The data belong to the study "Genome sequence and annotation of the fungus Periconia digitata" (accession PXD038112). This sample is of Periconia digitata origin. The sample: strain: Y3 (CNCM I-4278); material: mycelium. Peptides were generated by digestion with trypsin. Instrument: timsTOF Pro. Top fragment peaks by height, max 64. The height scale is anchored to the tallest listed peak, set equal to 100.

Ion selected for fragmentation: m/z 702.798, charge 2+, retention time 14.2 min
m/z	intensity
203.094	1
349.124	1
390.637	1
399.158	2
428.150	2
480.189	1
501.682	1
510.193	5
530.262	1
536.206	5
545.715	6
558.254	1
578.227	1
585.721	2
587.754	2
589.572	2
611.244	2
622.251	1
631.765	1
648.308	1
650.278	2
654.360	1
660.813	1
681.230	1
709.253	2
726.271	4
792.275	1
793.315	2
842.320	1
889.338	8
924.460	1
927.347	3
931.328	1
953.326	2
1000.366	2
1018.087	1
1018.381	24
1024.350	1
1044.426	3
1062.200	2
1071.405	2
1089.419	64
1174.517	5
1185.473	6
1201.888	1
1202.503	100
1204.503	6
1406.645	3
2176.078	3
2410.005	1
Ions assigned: 611.244 (b6), 726.271 (b7), 889.338 (b8), 1018.381 (b9), 1089.419 (b10), 1202.503 (b11), 650.278 (b12²⁺), 709.253 (b7-NH3), 1000.366 (b9-H2O), 1071.405 (b10-H2O), 536.206 (b10-H2O²⁺), 1185.473 (b11-NH3)
Peptide call: ASHNNSDYEAIPS
Confidence in the match: near certain
Modifications: none
Calculated monoisotopic mass: 1403.5953 Da
Intensity explained: 75%
Bonds covered: 7 of 12
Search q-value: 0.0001
Protein: Cardiolipin synthase N-terminal domain-containing protein (PDIGIT_LOCUS10000, A0A9W4UJL8)
Position in protein: 89-101
Protein's organism: Periconia digitata
Precursor neutral mass: 1403.581 Da